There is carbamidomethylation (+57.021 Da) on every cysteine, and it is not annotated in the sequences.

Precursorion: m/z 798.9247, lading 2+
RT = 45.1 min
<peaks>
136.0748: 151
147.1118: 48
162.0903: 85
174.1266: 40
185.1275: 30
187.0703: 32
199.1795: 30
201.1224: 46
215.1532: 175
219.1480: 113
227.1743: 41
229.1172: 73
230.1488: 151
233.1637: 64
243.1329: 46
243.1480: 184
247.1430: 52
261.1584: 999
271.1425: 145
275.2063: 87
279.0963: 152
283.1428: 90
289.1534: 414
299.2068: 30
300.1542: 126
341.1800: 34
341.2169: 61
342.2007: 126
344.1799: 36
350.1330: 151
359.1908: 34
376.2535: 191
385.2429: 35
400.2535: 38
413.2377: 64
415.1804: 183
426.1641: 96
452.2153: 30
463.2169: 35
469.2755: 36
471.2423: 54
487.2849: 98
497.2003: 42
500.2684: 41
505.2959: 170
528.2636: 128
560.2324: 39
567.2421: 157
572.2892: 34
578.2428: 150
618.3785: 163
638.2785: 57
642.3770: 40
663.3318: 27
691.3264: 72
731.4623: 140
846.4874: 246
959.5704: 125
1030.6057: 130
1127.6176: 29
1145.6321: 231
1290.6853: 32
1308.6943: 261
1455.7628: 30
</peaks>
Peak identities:
immonium Y	136.0748
y1+	147.1118
internal-AI	185.1275
internal-DA	187.0703
internal-II-CO	199.1795
internal-ID-CO	201.1224
internal-II	227.1743
internal-ID	229.1172
internal-TK	230.1488
internal-IE	243.1329
a2+	261.1584
b2-H2O+	271.1425
y2+	275.2063
internal-YD	279.0963
b2+	289.1534
internal-DAI	300.1542
internal-ETK-H2O	341.1800
internal-IDI	342.2007
internal-IET	344.1799
internal-YDA	350.1330
internal-ETK	359.1908
y3+	376.2535
internal-AIDI	413.2377
internal-DAID	415.1804
internal-FYD	426.1641
b3+	452.2153
internal-YDAI	463.2169
internal-DIIE	471.2423
y4-H2O+	487.2849
internal-FYDA	497.2003
y4+	505.2959
b4+	567.2421
y5+	618.3785
b5+	638.2785
y6+	731.4623
y7+	846.4874
y8+	959.5704
y9+	1030.6057
y10-H2O+	1127.6176
y10+	1145.6321
y11-H2O+	1290.6853
y11+	1308.6943
y12+	1455.7628
Best match: [Acetyl]-VFYDAIDIIETKK
Assignment confidence: good, 85%
Modified residues: acetylation on the N-terminus
Formula: C75H117N15O23
Calculated monoisotopic mass: 1595.8447 Da
Error: -6.2 ppm
Bond coverage: 12 of 12
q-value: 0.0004
Protein match: Small ribosomal subunit protein uS7 (rpsG, A5FMY4)
Position in protein: 41-53
Precursor neutral mass: 1595.835 Da
Order taken from the database: none

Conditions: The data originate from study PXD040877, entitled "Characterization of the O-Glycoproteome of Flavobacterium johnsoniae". Sample from Flavobacterium johnsoniae UW101. Sample details: strain: UW101; material: soluble fraction; extract: SDS-PAGE gel bands, trypsin digest. Digestion of the proteins employed trypsin. Instrument = Orbitrap Fusion Lumos.